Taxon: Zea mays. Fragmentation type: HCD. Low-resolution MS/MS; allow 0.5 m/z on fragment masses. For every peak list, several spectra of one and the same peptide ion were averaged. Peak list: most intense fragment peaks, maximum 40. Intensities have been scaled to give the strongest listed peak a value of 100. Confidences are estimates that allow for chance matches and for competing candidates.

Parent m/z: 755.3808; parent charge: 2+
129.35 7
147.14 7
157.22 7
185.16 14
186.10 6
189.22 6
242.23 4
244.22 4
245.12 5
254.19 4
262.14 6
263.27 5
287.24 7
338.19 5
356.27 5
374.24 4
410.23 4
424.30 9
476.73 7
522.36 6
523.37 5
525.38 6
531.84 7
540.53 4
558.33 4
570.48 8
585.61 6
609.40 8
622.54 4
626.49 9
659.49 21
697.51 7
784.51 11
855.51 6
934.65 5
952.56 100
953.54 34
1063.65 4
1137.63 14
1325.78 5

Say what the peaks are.
147.14 (y1) | 157.22 (a2) | 185.16 (b2) | 244.22 (a3) | 254.19 (b3-H2O) | 356.27 (b4-NH3) | 424.30 (y4) | 476.73 (y10(2+)) | 525.38 (y5) | 531.84 (y11-H2O(2+)) | 558.33 (b6) | 609.40 (y6-NH3) | 626.49 (y6) | 697.51 (y7) | 784.51 (y8) | 855.51 (y9) | 934.65 (y10-H2O) | 952.56 (y10) | 953.54 (y10 isotope) | 1063.65 (y11-NH3) | 1137.63 (y12) | 1325.78 (y14)

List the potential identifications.
IASTGQPASATTGGYK (99%)

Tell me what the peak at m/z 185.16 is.
m/z 185.16 corresponds to b2, i.e. the first 2 residues (IA), charge 1+.

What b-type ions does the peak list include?
b2 and b6.